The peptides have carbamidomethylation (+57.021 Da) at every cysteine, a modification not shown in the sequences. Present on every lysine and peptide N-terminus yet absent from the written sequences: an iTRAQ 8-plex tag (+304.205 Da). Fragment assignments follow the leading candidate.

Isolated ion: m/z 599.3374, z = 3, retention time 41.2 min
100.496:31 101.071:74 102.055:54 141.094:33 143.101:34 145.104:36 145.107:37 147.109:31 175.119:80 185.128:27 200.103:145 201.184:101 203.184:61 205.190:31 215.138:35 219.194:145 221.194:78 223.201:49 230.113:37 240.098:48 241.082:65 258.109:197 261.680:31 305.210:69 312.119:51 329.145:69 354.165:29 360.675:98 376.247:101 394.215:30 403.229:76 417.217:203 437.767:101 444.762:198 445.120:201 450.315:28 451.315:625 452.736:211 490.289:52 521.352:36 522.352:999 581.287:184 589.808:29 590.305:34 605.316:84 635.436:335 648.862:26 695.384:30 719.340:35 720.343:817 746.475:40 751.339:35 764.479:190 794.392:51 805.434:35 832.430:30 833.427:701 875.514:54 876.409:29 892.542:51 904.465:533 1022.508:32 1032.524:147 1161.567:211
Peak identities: 451.315 y1 +K, 522.352 y2 +A, 261.680 y2^2, 635.436 y3 +I, 764.479 y4 +E, 892.542 y5 +Q, 376.247 b1 +A, 490.289 b2 +N, 605.316 b3 +D, 720.343 b4 +D, 833.427 b5 +L, 904.465 b6 +A, 1032.524 b7 +Q, 1161.567 b8 +E, 746.475 y4-H2O, 875.514 y5-NH3, 437.767 y5-H2O^2, 805.434 a5, 185.128 int. LA, 200.103 int. AQ, 230.113 int. QE-CO, 240.098 int. QE-H2O, 258.109 int. QE, 329.145 int. AQE, 101.071 Imm-Q, 102.055 Imm-E, 305.210 intact tag
Possible sequences:
* ANDDLAQEIAK [99%]
Chemical formula: C63[13C]14H130N20[15N]2O26
Share of listed intensity explained: 70%
Cleavages seen: 10 of 10
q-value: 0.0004
From protein: Protein O-glucosyltransferase 1 (Poglut1, G3V9D0)
Protein positions: 330-340
Observed mass: 1794.990 Da

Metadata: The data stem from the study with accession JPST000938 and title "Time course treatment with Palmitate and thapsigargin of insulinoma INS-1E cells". In terms of species, the sample is from Rattus rattus. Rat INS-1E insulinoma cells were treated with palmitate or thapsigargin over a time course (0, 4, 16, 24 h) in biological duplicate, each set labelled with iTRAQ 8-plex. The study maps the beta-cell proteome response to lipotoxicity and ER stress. Conditions of this sample: material: INS-1E insulinoma cells; strain: INS-1E. Digestion was done with trypsin. Instrument = LTQ Orbitrap Velos; fragmentation = HCD.